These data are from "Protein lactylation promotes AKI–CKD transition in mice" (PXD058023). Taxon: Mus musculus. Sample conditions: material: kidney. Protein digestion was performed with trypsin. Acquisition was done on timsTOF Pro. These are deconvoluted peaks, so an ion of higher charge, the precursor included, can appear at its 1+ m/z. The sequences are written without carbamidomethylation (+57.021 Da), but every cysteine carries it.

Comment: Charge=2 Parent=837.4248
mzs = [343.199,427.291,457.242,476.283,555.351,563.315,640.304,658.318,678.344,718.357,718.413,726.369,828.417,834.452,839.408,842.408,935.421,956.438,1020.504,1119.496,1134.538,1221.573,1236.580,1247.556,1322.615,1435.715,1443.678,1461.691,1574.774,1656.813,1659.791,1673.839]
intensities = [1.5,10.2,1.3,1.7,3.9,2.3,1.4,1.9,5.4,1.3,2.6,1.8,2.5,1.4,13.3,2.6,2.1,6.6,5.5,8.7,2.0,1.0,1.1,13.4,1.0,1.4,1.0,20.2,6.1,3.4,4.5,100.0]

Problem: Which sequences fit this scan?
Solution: VLK(hib)QYDYDSSTIR
Conf.: 0.90

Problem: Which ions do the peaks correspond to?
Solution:
m/z 427.291: b3
m/z 476.283: y4
m/z 555.351: b4
m/z 563.315: y5
m/z 678.344: y6
m/z 718.413: b5
m/z 828.417: precursor-H2O²⁺
m/z 956.438: y8
m/z 1119.496: y9
m/z 1247.556: y10
m/z 1443.678: y11-H2O
m/z 1461.691: y11
m/z 1574.774: y12
m/z 1673.839: precursor

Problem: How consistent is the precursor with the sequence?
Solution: Expected m/z 837.4227; deviation +2.5 ppm.

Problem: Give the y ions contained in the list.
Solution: y4, y5, y6, y8, y9, y10, y11 and y12.

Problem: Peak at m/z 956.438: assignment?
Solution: Assignment for m/z 956.438: y8, i.e. the last 8 residues (DYDSSTIR), charge 1+.